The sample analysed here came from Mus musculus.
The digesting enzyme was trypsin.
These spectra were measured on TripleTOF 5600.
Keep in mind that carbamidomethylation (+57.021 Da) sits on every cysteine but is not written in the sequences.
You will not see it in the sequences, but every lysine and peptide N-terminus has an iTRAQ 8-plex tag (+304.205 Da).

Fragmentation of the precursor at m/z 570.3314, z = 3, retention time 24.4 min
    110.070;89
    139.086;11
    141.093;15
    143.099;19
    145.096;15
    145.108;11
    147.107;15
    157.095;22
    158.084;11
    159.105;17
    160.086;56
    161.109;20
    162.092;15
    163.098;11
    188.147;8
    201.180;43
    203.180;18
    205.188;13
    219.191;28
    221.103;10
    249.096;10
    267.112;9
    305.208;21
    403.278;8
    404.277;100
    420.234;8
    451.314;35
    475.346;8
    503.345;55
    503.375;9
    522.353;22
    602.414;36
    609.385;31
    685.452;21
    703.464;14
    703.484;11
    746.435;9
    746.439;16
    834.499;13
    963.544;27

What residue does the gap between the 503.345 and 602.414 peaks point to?
The spacing comes out at 99.069. That corresponds to valine (V), residue mass 99.068.

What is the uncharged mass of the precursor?
M = (m/z − 1.00728) × 3 = 1707.972 Da.

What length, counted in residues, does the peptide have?
10 residues in total.

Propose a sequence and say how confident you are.
  VVVTMEHSAK (99%)

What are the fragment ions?
110.070	immonium H
305.208	intact tag
404.277	b1
451.314	y1
475.346	a2
503.345	b2
522.353	y2
602.414	b3
609.385	y3
685.452	b4-H2O
703.464	b4
746.439	y4
834.499	b5
963.544	b6